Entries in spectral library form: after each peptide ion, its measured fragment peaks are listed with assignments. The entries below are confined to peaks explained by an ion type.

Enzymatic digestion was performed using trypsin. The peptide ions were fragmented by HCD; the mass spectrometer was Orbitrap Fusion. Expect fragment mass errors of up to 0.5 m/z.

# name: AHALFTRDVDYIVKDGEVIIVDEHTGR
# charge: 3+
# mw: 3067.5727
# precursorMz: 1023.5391
#m/z;height;label
136.03;0.23;Imm-Y
175.15;0.25;y1
280.14;0.24;b3
333.18;0.22;y3
563.69;0.39;b10 2+
594.23;0.36;y16 3+
599.26;0.26;y5
645.36;0.49;b11 2+
701.97;0.30;b12 2+
873.07;0.57;b15 2+
901.73;0.40;b16 2+
926.30;0.34;y8
972.32;0.40;y17 2+
1039.48;0.43;y9
1126.57;0.41;b10
1178.34;1.00;b21 2+
1300.62;0.80;b23 2+
1402.63;0.27;b12
1439.68;0.28;y13
Estimated confidence: fairly high

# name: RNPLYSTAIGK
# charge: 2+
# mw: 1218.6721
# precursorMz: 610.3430
#m/z;height;label
129.09;0.51;a1
147.11;0.45;y1
186.15;0.24;y2-H2O
204.12;1.00;y2
271.14;0.11;b2
317.28;0.30;y3
322.72;0.10;b5 2+
388.24;0.09;y4
481.24;0.14;b4
489.26;0.09;y5
601.58;0.39;prec-H2O 2+
644.36;0.12;b5
713.21;0.08;b6-H2O
739.38;0.07;y7
814.38;0.15;b7-H2O
832.29;0.25;b7
875.42;0.17;a8
903.37;0.78;b8
904.37;0.36;b8 13C
949.58;0.11;y9
988.52;0.35;a9
1016.49;0.62;b9
1017.53;0.31;b9 13C
1073.46;0.23;b10
1074.55;0.17;b10 13C
Estimated confidence: high